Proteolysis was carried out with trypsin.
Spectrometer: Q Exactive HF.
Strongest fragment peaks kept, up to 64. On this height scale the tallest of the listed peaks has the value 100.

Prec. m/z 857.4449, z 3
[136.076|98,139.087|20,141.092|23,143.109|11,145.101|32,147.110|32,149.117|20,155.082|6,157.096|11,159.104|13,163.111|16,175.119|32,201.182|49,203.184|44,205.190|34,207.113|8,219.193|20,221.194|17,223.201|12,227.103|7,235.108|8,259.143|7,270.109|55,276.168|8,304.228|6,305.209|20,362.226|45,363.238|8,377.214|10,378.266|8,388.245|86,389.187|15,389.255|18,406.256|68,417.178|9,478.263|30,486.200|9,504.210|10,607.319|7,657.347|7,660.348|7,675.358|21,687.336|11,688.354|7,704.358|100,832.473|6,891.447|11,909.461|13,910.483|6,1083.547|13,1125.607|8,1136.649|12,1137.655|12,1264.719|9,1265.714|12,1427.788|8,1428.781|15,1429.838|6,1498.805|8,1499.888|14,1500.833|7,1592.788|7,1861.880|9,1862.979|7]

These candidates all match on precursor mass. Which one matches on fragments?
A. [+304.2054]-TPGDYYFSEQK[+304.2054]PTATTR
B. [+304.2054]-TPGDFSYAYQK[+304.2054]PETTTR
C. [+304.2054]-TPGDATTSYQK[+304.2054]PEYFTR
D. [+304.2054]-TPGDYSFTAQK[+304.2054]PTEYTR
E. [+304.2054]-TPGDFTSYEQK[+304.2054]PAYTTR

B
Ion matches (b and y): 5 for A, 12 for B, 4 for C, 5 for D and 6 for E.

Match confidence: confident, 99%
Fragment assignments: 175.119 (y1); 276.168 (y2); 377.214 (y3); 478.263 (y4); 704.358 (y6); 1136.649 (y7); 1264.719 (y8); 1427.788 (y9); 1498.805 (y10); 406.256 (b1); 675.358 (b4); 909.461 (b6); 259.143 (y2-NH3); 687.336 (y6-NH3); 657.347 (b4-H2O); 891.447 (b6-H2O); 378.266 (a1); 270.109 (int PGD); 417.178 (int PGDF); 504.210 (int PGDFS); 136.076 (immonium Y); 1137.655 (y7 M+1); 1265.714 (y8 M+1)